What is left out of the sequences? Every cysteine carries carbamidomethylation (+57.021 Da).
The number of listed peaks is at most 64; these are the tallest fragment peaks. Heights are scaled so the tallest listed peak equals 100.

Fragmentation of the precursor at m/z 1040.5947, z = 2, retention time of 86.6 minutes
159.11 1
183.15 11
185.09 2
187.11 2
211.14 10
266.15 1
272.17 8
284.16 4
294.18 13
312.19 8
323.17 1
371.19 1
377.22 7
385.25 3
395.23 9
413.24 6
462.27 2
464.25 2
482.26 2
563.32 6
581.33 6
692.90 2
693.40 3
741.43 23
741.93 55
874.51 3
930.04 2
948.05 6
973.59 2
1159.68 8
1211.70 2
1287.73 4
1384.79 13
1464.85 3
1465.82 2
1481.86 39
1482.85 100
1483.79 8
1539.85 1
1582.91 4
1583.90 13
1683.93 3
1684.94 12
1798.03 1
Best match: SVPITTPPGASVVNYVLIPR, 99%
Calculated monoisotopic mass: 2079.1728 Da | Precursor error: +1.0 ppm | Backbone bonds with an ion: 13 of 19 | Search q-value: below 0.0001 | Precursor neutral mass: 2079.175 Da
Identified fragments:
  1481.86 y14
  741.43 y14^2
  1384.79 y13
  294.18 int(PIT-18)
  272.17 y2
  1483.79 b15
  312.19 int(PIT)
  1159.68 y10
  413.24 int(PITT)
  581.33 b6-18
  284.16 b3
  1582.91 y15
  1287.73 y12
  1464.85 y14-17
  385.25 y3
  874.51 y7
  1683.93 y16
  973.59 y8
  692.90 y13^2
  187.11 b2
  266.15 b3-18
  323.17 int(PPGA)
  159.11 a2

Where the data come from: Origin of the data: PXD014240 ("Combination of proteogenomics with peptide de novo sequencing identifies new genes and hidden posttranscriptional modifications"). Sample organism: Sordaria macrospora. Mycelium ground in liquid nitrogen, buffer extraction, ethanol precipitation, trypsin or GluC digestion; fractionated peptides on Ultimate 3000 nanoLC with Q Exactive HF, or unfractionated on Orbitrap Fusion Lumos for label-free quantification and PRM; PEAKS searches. Conditions of this sample: strain: R19027 (wild type); genotype: wild type; genome: PRJNA391581; material: mycelium; time: 7 days; medium: BMM liquid medium; method: trypsin digestion, pH 8. Digestion of the proteins employed trypsin.